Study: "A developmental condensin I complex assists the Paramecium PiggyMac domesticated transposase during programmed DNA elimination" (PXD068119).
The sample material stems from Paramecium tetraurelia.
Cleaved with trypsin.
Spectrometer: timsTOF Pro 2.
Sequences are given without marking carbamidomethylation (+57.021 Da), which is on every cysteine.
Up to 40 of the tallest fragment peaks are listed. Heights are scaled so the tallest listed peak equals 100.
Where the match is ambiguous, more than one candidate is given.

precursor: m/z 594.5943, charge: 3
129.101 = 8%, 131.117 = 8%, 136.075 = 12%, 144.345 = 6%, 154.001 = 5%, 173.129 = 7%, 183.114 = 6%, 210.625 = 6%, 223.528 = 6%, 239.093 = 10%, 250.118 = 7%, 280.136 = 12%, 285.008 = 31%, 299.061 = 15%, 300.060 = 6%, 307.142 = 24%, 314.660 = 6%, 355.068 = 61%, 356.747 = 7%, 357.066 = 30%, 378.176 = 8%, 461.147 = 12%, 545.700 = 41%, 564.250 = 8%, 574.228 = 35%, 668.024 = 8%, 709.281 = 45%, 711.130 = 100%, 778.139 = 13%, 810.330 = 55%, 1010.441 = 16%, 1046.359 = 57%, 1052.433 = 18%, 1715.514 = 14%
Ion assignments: 307.14 (y2), 378.18 (y3), 709.28 (y6), 810.33 (y7), 1010.44 (y9), 574.23 (b5), 129.10 (y1-H2O), 461.15 (internal-CDNA)
Proposed peptides:
#1 ICDNAPTSLTTDDACK | very likely, 90%
PTMs: only the fixed ones; Elemental formula: C70H116N20O30S2; Monoisotopic mass: 1780.7608 Da; Explained intensity: 29%; Neutral mass: 1780.761 Da; Residues whose order the peaks leave open: I1-A5, P6-T7, S8-L9, T11-D13, C15-K16